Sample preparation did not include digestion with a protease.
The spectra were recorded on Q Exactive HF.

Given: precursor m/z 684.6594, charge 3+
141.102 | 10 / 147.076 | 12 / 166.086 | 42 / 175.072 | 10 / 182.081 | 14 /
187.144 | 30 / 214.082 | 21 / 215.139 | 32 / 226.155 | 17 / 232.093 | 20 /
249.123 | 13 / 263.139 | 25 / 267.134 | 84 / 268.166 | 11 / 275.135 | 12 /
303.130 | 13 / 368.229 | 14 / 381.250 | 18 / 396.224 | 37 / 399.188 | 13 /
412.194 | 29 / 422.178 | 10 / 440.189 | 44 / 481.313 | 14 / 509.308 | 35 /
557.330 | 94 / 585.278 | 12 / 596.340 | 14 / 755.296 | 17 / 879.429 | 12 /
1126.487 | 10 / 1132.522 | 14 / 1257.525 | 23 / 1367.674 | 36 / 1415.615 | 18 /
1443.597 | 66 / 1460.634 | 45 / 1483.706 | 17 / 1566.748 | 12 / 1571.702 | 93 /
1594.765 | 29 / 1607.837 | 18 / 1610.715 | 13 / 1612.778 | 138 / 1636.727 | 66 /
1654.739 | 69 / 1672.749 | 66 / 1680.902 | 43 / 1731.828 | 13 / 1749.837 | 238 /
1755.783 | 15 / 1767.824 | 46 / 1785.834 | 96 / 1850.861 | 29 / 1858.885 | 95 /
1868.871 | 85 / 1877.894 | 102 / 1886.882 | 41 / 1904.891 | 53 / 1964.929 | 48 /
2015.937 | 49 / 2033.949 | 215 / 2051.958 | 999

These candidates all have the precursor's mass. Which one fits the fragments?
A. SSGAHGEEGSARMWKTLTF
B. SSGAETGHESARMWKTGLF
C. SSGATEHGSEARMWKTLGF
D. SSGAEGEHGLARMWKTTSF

SSGAHGEEGSARMWKTLTF (A).

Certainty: almost certain, 99%
Peak identities: 2051.958 -> precursor; 1749.837 -> y(15); 1612.778 -> y(14); 1877.894 -> y(17); 1785.834 -> b(17); 1858.885 -> a(18); 1571.702 -> b(15); 1868.871 -> b(18)-H2O; 267.134 -> y(2); 1654.739 -> b(16)-H2O; 1443.597 -> b(14); 1672.749 -> b(16); 1964.929 -> y(18); 1767.824 -> b(17)-H2O; 440.189 -> b(5); 166.086 -> y(1); 1886.882 -> b(18); 412.194 -> a(5); 1594.765 -> y(14)-H2O; 1257.525 -> b(13); 214.082 -> b(3)-H2O; 232.093 -> b(3); 1415.615 -> a(14); 755.296 -> b(8); 249.123 -> y(2)-H2O; 303.130 -> b(4); 1731.828 -> y(15)-H2O; 275.135 -> a(4); 147.076 -> a(2); 175.072 -> b(2); 1126.487 -> b(12); 422.178 -> b(5)-H2O